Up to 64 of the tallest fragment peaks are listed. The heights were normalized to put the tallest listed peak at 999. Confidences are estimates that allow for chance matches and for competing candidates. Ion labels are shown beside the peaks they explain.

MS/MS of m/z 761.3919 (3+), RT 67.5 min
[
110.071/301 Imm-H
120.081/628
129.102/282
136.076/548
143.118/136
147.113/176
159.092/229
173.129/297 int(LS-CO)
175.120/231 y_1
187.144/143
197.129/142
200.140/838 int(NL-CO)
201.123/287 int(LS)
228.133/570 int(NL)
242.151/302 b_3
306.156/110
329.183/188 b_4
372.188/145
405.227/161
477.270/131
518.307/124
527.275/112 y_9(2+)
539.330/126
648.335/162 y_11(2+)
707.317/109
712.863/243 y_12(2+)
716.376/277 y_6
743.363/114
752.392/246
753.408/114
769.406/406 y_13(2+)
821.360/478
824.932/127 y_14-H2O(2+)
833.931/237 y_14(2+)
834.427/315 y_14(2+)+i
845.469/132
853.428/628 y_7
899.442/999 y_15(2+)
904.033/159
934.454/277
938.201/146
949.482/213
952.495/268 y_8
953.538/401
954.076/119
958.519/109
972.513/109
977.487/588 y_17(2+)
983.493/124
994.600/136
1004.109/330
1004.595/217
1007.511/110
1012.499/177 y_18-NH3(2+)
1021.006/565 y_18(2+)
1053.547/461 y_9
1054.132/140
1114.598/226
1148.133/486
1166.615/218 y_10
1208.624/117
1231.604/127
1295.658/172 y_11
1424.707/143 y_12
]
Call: GALSGVMELEELTVHANNLER (0.90)
Formula: C96H160N28O34S
Theoretical neutral mass: 2281.1372 Da
Bond coverage: 13 of 20
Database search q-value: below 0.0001
Measured neutral mass: 2281.154 Da
Order not fixed by the main ion series: G1-L3, G5-V6, A16-E20

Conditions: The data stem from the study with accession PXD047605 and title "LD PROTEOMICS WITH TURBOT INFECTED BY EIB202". Source species: Scophthalmus maximus. Recorded for this sample: material: liver lipid droplets; time: 48 hours post-injection; treatment: PBS injection (control). Peptides were produced with trypsin as the protease. Instrument used: Q Exactive HF. Fragmentation used: HCD.